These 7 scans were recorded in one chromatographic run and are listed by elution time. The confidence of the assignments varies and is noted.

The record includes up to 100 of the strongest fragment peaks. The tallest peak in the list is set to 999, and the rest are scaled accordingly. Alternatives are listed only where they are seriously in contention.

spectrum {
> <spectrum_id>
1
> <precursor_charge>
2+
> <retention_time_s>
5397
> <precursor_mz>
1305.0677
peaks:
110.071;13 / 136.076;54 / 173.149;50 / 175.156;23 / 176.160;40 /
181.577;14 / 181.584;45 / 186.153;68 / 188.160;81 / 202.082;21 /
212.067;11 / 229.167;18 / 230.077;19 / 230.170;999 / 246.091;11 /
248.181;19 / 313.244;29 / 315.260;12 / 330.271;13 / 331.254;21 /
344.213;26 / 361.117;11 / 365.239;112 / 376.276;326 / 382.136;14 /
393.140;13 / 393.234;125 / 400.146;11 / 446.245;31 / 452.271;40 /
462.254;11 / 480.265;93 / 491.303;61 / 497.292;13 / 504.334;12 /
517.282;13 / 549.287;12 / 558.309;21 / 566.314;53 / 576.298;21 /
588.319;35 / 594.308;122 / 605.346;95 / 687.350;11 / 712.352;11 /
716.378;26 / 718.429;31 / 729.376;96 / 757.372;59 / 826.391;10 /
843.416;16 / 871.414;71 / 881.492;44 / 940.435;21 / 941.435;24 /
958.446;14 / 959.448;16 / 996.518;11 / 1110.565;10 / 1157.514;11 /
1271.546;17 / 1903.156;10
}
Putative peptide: [TMT6plex]-YSNYNSS[Phospho]ENMNDYINDK[TMT6plex]
Chance of being right: 0.95
Monoisotopic mass: 2608.1195 Da | Error: +0.5 ppm | Share of listed intensity explained: 79%
Annotation:
y1+ 376.276
y2+ 491.303
y3+ 605.346
y4+ 718.429
y5+ 881.492
y6+ 996.518
y7+ 1110.565
b1+ 393.234
b2+ 480.265
b3+ 594.308
b4+ 757.372
b5+ 871.414
b6+ 958.446
y3-NH3+ 588.319
b2-H2O+ 462.254
b3-H2O+ 576.298
b6-H2O+ 940.435
a1+ 365.239
a2+ 452.271
a3+ 566.314
a4+ 729.376
a5+ 843.416
int SN 202.082
int ND 230.077
int NM 246.091
int MND 361.117
int NDY 393.140
Imm-Y 136.076
intact tag 230.170
b6-H2O+ iso1 941.435
b6+ iso1 959.448

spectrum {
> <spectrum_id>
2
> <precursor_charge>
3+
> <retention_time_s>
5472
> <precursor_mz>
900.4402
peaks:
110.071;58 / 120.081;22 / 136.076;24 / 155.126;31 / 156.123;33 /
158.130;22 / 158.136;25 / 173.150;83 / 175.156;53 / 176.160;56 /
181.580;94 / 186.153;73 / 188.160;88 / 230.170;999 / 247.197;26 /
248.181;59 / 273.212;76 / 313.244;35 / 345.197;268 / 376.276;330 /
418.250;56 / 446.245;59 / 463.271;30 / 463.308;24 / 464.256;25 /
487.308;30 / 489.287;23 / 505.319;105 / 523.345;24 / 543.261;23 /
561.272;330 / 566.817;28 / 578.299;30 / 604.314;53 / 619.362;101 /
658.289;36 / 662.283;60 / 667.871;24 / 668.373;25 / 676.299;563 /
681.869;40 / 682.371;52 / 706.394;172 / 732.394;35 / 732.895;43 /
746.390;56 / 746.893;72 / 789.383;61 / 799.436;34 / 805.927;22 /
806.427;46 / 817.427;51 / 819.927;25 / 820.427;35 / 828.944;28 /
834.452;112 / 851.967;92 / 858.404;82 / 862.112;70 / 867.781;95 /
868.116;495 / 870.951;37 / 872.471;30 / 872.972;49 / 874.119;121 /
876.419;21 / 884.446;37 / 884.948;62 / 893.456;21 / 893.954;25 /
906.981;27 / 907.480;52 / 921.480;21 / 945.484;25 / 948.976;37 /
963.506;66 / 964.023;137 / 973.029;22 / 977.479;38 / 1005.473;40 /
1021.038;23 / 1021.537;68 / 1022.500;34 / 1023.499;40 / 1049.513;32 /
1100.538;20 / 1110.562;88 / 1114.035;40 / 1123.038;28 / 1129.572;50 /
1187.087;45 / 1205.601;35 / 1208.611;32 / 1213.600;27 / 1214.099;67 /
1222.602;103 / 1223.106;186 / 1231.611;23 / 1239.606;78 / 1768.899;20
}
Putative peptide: [TMT6plex]-DTDDIS[Phospho]FK[TMT6plex]EFEQSNEK[TMT6plex]
Chance of being right: 0.99
Monoisotopic mass: 2698.2984 Da | Error: +0.2 ppm | Share of listed intensity explained: 55%
Annotation:
y1+ 376.276
y2+ 505.319
y3+ 619.362
y4+ 706.394
y5+ 834.452
y7+ 1110.562
y8+ 1239.606
y10++ 872.471
b1+ 345.197
b2+ 446.245
b3+ 561.272
b4+ 676.299
b5+ 789.383
y2-H2O+ 487.308
y5-NH3+ 817.427
y6-H2O+ 945.484
y11-H3PO4++ 906.981
y13-H3PO4++ 1021.038
b3-H2O+ 543.261
b4-H2O+ 658.289
b6-H3PO4+ 858.404
b7-H3PO4+ 1005.473
b8-H3PO4++ 681.869
b9-H3PO4++ 746.390
b10-H3PO4++ 819.927
b11-H3PO4++ 884.446
a2+ 418.250
precursor-H3PO4+++ 867.781
Imm-F 120.081
intact tag 230.170
b8-H3PO4++ iso1 682.371
b9-H3PO4++ iso1 746.893
b10-H3PO4++ iso1 820.427
y10++ iso1 872.972
b11-H3PO4++ iso1 884.948
y11-H3PO4++ iso1 907.480

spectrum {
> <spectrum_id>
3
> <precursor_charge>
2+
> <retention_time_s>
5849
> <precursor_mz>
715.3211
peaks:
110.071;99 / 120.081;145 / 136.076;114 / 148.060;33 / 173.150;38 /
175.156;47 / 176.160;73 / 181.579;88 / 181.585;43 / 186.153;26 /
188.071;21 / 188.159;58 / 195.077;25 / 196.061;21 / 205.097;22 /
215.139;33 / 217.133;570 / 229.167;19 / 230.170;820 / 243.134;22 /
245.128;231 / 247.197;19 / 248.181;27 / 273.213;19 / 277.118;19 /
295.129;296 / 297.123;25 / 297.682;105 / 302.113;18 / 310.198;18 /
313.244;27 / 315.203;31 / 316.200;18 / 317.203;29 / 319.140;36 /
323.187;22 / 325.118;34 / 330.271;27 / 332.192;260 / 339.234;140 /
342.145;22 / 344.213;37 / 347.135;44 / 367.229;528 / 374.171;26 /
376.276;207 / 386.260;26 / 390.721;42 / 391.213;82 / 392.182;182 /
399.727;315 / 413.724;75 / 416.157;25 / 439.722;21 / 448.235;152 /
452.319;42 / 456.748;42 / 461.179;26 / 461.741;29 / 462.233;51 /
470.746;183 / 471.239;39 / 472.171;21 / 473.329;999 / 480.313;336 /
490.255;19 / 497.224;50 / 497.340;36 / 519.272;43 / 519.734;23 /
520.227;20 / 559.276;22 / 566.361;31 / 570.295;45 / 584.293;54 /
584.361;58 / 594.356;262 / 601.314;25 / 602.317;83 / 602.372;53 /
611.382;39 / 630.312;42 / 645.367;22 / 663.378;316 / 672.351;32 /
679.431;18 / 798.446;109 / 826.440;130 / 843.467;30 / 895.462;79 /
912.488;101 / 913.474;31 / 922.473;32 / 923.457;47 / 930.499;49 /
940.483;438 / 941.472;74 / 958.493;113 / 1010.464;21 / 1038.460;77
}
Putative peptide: [TMT6plex]-HLNS[Phospho]YNPFE
Chance of being right: 0.99
Monoisotopic mass: 1428.6278 Da | Error: -0.1 ppm | Share of listed intensity explained: 47%
Annotation:
y1+ 148.060
y2+ 295.129
y3+ 392.182
b1+ 367.229
b2+ 480.313
b3+ 594.356
b6+ 1038.460
b6++ 519.734
y2-H2O+ 277.118
y3-H2O+ 374.171
b4-H3PO4+ 663.378
b4-H3PO4++ 332.192
b5-H3PO4+ 826.440
b5-H3PO4++ 413.724
b6-H3PO4+ 940.483
b6-H3PO4++ 470.746
b7-H3PO4++ 519.272
a1+ 339.234
a2+ 452.319
a3+ 566.361
a6+ 1010.464
Imm-H 110.071
Imm-F 120.081
Imm-Y 136.076
intact tag 230.170

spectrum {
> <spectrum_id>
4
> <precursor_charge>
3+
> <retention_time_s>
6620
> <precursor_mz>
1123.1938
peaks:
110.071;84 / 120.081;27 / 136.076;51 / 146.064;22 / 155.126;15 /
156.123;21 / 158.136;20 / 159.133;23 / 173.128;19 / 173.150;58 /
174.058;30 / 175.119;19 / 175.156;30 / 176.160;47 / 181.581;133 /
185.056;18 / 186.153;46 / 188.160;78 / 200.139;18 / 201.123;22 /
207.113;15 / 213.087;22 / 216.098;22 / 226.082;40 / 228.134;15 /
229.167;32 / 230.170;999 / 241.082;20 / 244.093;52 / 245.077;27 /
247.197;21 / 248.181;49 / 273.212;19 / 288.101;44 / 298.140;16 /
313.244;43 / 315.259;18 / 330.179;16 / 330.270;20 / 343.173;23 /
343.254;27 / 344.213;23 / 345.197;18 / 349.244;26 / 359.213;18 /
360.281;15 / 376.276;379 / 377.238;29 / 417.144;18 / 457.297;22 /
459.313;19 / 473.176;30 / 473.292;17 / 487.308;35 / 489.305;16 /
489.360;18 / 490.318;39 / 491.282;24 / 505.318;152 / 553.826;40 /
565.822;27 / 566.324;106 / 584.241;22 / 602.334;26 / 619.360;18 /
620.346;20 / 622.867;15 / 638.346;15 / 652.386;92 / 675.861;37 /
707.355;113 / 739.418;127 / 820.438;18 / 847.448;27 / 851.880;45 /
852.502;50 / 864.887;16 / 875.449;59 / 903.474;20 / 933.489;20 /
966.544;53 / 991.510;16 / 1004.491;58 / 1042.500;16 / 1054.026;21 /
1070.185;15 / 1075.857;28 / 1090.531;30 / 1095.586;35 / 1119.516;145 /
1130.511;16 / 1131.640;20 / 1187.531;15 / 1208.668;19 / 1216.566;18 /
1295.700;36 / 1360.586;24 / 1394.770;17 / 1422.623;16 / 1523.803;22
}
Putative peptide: [Acetyl]-MNETK[TMT6plex]EDTS[Phospho]DRADEVSLENLSFEK[TMT6plex]
Chance of being right: 0.60
Runners-up: [Acetyl]-MNETK[TMT6plex]EDT[Phospho]SDRADEVSLENLSFEK[TMT6plex], 0.35
Annotation (first sequence):
y1+ 376.276
y2+ 505.318
y3+ 652.386
y4+ 739.418
y5+ 852.502
y6+ 966.544
y7+ 1095.586
y8+ 1208.668
y9+ 1295.700
y10+ 1394.770
y11+ 1523.803
y14++ 933.489
b1+ 174.058
b2+ 288.101
b3+ 417.144
b5+ 875.449
b6+ 1004.491
b7+ 1119.516
y2-H2O+ 487.308
a1+ 146.064
a5+ 847.448
precursor-H3PO4+++ 1090.531
int DRA 343.173
int K[TMT6plex]ED 602.334
Imm-F 120.081
intact tag 230.170

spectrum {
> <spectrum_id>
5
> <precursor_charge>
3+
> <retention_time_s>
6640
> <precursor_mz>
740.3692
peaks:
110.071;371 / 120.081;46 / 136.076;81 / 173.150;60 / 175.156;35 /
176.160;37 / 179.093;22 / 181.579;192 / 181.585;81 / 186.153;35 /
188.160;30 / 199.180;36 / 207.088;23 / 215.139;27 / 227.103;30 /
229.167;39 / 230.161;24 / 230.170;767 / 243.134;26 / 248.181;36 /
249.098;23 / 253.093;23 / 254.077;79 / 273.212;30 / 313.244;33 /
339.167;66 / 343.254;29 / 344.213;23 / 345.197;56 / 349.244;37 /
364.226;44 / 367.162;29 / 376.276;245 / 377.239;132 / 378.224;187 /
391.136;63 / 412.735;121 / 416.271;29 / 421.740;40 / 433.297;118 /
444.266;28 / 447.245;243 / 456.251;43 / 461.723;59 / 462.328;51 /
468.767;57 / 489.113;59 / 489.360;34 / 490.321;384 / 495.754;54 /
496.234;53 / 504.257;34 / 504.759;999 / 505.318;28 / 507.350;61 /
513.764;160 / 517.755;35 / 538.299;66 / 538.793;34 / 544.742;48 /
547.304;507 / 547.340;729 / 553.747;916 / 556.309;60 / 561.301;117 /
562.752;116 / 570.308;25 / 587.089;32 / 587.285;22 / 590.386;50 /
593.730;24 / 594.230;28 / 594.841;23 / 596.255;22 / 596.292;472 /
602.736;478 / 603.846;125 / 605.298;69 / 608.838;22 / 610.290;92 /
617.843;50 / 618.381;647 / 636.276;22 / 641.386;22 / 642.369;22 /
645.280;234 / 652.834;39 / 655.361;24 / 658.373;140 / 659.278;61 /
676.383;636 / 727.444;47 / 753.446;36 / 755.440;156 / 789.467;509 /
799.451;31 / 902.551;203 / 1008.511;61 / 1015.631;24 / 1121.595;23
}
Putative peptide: [TMT6plex]-FLQHS[Phospho]S[Phospho]DIIIEGGGK[TMT6plex]
Chance of being right: 0.99
Monoisotopic mass: 2218.0842 Da | Error: +0.7 ppm | Share of listed intensity explained: 58%
Annotation:
y1+ 376.276
y2+ 433.297
y4+ 547.340
y5+ 676.383
y6+ 789.467
y7+ 902.551
y8+ 1015.631
b1+ 377.239
b2+ 490.321
b3+ 618.381
b4+ 755.440
b4++ 378.224
b5++ 461.723
b7++ 602.736
b8++ 659.278
y2-NH3+ 416.271
y5-H2O+ 658.373
b5-H3PO4++ 412.735
b6-H3PO4++ 496.234
b7-H3PO4++ 553.747
b7-H2O++ 593.730
b8-H3PO4++ 610.290
a1+ 349.244
a2+ 462.328
a3+ 590.386
a4+ 727.444
int IE-CO 215.139
int IE 243.134
int HS[Phospho]S[Phospho]D 587.089
Imm-H 110.071
Imm-F 120.081
intact tag 230.170
b7-H2O++ iso1 594.230

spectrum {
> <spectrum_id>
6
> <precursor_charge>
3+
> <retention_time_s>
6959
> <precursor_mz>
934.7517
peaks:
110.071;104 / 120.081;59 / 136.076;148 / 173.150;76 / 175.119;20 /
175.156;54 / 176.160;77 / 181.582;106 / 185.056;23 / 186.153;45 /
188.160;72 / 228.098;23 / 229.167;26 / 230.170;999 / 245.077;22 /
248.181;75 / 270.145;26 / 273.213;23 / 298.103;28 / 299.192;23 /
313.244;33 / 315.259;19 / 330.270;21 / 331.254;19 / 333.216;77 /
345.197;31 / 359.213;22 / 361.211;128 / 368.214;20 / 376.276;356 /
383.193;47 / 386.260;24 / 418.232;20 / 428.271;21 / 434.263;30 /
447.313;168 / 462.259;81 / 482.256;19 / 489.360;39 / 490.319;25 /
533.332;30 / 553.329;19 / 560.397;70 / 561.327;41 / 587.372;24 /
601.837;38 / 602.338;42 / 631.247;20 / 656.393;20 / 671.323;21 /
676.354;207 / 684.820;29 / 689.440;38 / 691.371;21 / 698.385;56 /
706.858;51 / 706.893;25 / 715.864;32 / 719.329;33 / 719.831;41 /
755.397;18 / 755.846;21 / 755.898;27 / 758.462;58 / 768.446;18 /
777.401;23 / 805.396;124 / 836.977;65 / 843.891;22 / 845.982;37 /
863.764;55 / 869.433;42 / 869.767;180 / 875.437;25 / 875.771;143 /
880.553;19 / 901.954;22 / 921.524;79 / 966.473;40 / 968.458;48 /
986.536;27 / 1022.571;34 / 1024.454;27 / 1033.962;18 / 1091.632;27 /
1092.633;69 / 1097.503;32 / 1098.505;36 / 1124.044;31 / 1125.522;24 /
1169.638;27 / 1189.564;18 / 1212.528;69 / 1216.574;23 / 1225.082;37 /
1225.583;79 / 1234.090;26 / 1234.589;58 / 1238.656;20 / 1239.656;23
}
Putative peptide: [TMT6plex]-MTVDEYEDRS[Phospho]FTYS[Phospho]ELAK[TMT6plex]
Chance of being right: 0.98
Monoisotopic mass: 2801.2314 Da | Error: +0.7 ppm | Share of listed intensity explained: 52%
Annotation:
y1+ 376.276
y2+ 447.313
y3+ 560.397
y4+ 689.440
b1+ 361.211
b2+ 462.259
b3+ 561.327
b4+ 676.354
b5+ 805.396
b6+ 968.458
b7+ 1097.503
b8+ 1212.528
b9++ 684.820
y5-H3PO4+ 758.462
y6-H3PO4+ 921.524
y7-H3PO4+ 1022.571
y8-H3PO4+ 1169.638
b10-H3PO4++ 719.329
a1+ 333.216
a2+ 434.263
a3+ 533.332
a5+ 777.401
Imm-F 120.081
Imm-Y 136.076
intact tag 230.170
b10-H3PO4++ iso1 719.831
b7+ iso1 1098.505

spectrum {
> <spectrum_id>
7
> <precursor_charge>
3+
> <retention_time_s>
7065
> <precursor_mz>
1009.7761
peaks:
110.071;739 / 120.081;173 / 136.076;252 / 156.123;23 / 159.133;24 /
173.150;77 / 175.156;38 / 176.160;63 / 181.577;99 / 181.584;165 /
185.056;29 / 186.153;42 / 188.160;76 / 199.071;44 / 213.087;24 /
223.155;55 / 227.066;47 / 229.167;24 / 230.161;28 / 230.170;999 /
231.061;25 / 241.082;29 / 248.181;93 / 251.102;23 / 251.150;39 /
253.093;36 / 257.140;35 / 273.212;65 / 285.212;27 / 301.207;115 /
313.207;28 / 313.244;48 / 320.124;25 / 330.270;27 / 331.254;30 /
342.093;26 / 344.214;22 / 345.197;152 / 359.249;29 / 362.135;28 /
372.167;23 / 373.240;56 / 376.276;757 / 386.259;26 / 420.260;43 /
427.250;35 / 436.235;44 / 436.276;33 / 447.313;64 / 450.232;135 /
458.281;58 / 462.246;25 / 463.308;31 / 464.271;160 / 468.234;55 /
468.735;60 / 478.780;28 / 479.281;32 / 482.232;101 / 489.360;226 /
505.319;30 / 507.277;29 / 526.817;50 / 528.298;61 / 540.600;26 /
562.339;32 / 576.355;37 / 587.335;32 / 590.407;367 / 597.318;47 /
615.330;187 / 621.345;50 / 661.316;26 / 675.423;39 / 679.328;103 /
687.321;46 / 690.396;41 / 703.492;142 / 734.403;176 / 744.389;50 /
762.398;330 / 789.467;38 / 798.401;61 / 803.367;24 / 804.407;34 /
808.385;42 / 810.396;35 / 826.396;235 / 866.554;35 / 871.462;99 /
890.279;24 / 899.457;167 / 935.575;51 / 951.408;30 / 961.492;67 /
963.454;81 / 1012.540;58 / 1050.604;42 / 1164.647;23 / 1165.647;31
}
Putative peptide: [TMT6plex]-M[Oxidation]NTSFHIY[Phospho]SEDDNDS[Phospho]YITLK[TMT6plex]
Chance of being right: 0.65
Runners-up: [TMT6plex]-M[Oxidation]NTSFHIYS[Phospho]EDDNDS[Phospho]YITLK[TMT6plex], 0.35
Annotation (first sequence):
y1+ 376.276
y2+ 489.360
y3+ 590.407
y4+ 703.492
y5+ 866.554
b4+ 679.328
b5+ 826.396
b6+ 963.454
b6++ 482.232
y1-NH3+ 359.249
y6-H3PO4+ 935.575
y7-H3PO4+ 1050.604
y8-H3PO4+ 1164.647
b2-CH4SO+ 427.250
b3-CH4SO+ 528.298
b4-CH4SO+ 615.330
b4-H2O+ 661.316
b5-CH4SO+ 762.398
b5-H2O+ 808.385
b6-CH4SO+ 899.457
b7-CH4SO+ 1012.540
a5+ 798.401
int SFH 372.167
Imm-H 110.071
Imm-F 120.081
Imm-Y 136.076
intact tag 230.170
y8-H3PO4+ iso1 1165.647

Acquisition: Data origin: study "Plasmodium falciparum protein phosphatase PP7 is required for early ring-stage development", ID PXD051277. Biological source: Plasmodium falciparum 3D7. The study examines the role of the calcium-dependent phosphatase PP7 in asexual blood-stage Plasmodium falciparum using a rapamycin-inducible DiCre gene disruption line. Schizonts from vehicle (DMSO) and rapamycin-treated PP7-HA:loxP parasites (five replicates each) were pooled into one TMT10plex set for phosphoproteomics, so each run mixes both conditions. Sample details: strain: 3D7 DiCre PP7-HA:loxP; material: schizonts (saponin-lysed parasite pellet); medium: RPMI 1640 with Albumax II in human erythrocytes; extract: SMOAC phosphopeptide enrichment, basic reversed-phase fractionation; tmt channels: vehicle (DMSO) vs rapamycin-induced PP7 disruption, 5 each; fraction: fraction 4. The peptides result from digestion with trypsin. Note that the data were acquired on Orbitrap Eclipse with HCD fragmentation.